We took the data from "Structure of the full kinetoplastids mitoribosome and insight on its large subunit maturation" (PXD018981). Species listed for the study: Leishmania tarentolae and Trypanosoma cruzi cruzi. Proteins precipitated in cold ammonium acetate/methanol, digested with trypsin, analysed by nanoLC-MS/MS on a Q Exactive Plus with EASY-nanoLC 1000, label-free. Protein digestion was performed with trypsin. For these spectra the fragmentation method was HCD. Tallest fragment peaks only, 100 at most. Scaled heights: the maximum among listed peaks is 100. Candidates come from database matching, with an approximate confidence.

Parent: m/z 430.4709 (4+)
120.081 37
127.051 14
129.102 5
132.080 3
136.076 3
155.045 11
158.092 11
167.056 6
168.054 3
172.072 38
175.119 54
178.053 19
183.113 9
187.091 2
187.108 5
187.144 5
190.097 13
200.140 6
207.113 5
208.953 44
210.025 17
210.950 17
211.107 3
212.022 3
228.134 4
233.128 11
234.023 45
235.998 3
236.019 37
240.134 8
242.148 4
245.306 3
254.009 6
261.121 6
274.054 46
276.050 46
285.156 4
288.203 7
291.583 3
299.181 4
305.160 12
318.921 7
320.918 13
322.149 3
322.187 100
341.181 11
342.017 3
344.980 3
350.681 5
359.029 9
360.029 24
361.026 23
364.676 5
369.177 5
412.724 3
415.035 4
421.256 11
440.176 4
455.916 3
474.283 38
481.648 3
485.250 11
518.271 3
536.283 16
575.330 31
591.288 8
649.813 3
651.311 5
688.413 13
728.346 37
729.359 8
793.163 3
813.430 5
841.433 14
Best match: AARYEHIQVDDVFR, probability 0.99
Modifications: none
Chemical formula: C76H115N23O23
Calculated monoisotopic mass: 1717.8536 Da
Error: +0.5 ppm
Cleavages seen: 10 of 13
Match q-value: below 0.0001
Order taken from the database: A1-R3, Y4-E5
Labelled peaks: Imm-F = 120.081; Imm-Y = 136.076; y(1)-NH3 = 158.092; y(1) = 175.119; b(3) = 299.181; y(2)-NH3 = 305.160; y(2) = 322.187; b(6)²⁺ = 364.676; y(3) = 421.256; b(8)²⁺ = 485.250; y(4)-H2O = 518.271; y(4) = 536.283; b(5) = 591.288; b(11)²⁺ = 649.813; y(5) = 651.311; b(6) = 728.346; b(7) = 841.433
Likely co-fragmented peptide: GNLTWLR [z=2] - b(2) = 172.072; b(3) = 285.156; y(2) = 288.203; y(3) = 474.283; y(4) = 575.330; y(5) = 688.413